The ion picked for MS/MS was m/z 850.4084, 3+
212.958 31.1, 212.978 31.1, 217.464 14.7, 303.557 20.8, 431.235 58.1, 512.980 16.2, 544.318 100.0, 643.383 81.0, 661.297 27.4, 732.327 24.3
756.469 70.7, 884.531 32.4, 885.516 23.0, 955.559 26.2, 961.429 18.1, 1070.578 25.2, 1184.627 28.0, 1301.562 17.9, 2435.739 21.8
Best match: EREM[+15.9949]VATQQEM[+15.9949]NDAQLVLQQR
Confidence in the match: 99%
Elemental formula: C102H173N33O39S2
Precursor mass error: +0.9 ppm
Explained intensity: 76%
Backbone bonds with an ion: 11 of 20
Protein match: NADH dehydrogenase [ubiquinone] 1 beta subcomplex subunit 7 (NDUFB7, Q02368)
Taxon: Bos taurus
Order not fixed by the main ion series: E1-V5, T7-Q8, Q9-M11, Q19-R21
Explained peaks: 431.24 [y3]; 544.32 [y4]; 643.38 [y5]; 661.30 [b5]; 732.33 [b6]; 756.47 [y6]; 884.53 [y7]; 955.56 [y8]; 961.43 [b8]; 1070.58 [y9]; 1184.63 [y10]; 1301.56 [b11-CH4SO]

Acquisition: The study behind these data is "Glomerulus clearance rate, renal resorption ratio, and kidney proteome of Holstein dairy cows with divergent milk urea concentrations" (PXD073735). Sampled organism(s): Bos taurus. Conditions of this sample: strain: German Holstein; material: kidney cortex and medulla; medium: total mixed ration, 15% crude protein. Protein digestion was performed with trypsin. Instrument for these spectra: Q Exactive HF.